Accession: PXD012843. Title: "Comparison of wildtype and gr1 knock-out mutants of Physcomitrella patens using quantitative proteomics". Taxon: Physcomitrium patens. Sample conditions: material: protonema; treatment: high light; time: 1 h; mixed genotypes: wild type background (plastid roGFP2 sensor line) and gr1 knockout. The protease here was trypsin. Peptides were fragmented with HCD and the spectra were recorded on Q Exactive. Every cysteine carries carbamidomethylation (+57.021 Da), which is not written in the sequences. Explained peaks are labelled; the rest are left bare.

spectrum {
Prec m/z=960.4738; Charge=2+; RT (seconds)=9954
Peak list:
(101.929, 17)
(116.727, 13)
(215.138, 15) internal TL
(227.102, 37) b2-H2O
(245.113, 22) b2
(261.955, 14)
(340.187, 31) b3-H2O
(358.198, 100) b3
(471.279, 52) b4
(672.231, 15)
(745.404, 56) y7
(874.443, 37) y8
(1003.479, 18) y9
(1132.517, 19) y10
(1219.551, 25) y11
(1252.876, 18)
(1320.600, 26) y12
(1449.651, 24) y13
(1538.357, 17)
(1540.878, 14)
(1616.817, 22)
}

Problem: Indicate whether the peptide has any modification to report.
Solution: Yes, it bears acetylation on the N-terminus.

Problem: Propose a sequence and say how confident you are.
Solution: (+42.01)-TTLLETSEEEPTMAVAR
P(correct): 90%

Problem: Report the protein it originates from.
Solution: Eukaryotic translation initiation factor 3 subunit M (LOC112294027, A9SDG3), residues 2 to 18; it is shared, with other genes numbering 1.